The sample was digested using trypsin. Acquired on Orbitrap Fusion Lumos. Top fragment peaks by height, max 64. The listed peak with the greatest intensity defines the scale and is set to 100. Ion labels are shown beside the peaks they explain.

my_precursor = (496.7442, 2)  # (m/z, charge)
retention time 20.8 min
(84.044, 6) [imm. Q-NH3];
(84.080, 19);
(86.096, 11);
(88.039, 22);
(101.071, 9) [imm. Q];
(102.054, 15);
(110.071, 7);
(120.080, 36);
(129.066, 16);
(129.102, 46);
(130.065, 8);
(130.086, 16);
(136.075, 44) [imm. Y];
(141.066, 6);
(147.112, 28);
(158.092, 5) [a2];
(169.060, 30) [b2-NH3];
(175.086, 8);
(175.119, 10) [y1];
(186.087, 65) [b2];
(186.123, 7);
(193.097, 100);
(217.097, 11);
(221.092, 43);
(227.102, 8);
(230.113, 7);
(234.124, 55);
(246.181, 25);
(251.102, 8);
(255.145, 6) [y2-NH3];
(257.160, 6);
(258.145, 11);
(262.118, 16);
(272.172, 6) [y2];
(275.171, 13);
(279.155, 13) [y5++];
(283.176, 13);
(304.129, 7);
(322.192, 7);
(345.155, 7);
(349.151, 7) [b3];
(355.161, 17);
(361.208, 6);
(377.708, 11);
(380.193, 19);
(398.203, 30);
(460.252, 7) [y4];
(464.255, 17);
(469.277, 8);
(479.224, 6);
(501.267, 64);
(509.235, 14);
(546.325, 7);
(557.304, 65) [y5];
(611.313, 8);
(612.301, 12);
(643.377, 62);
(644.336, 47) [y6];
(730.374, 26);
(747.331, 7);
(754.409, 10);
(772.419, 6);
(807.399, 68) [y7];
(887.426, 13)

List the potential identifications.
GQYSPTSPR
Probability: 0.99

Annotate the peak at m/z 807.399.
m/z 807.399 is due to y7, that is, the last 7 residues (YSPTSPR), charge 1+.

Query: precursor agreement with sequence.
The deviation from the calculated m/z of 496.7434 is +1.5 ppm.